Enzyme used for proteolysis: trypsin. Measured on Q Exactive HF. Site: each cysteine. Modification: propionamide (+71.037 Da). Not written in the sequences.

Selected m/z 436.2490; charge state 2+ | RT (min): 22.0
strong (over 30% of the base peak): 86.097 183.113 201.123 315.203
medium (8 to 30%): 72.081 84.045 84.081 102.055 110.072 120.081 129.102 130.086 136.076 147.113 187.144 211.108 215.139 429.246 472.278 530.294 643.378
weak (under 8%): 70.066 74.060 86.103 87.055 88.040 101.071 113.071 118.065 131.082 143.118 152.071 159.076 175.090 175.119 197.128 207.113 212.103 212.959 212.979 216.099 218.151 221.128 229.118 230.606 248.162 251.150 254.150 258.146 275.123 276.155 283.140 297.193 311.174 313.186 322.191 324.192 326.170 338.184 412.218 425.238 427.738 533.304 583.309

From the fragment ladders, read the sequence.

The precursor appears at m/z 436.2490 with charge 2+; its neutral mass is 870.483 Da.

y ions in order from the C-terminus, measured from water plus a proton (19.018):
y1 147.113: +128.095 = K
y2 218.151: +71.038 = A
y3 315.203: +97.052 = P
y4 429.246: +114.043 = N
y5 530.294: +101.048 = T
y6 643.378: +113.084 = L/I
MH+ exceeds the last y ion by 228.11, corresponding to possibly D + L/I, or E + V, or M + P

These singly charged ions give only part of the sequence: <gap 228.11>LTNPAK. Leu and Ile weigh the same, so both are written L.

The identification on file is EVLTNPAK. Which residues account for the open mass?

228.11: EV, 228.111 by calculation
The peptide's calculated mass is 870.481 Da.

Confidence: very strong, 99%
Explained peaks:
70.066 imm P
72.081 imm V
74.060 imm T
84.045 imm E-H2O
84.081 imm K-NH3
86.097 imm L/I
87.055 imm N
102.055 a1
129.102 y1-H2O
130.086 y1-NH3
147.113 y1
187.144 int(LT-CO)
197.128 int(LT-H2O)
201.123 a2
211.108 b2-H2O
212.103 int(NP)
215.139 int(LT)
216.099 int(TN)
218.151 y2
229.118 b2
283.140 int(NPA)
297.193 y3-H2O
313.186 y6-H2O++
315.203 y3
322.191 y6++
324.192 b3-H2O
412.218 y4-NH3
425.238 b4-H2O
427.738 p-NH3++
429.246 y4
530.294 y5
643.378 y6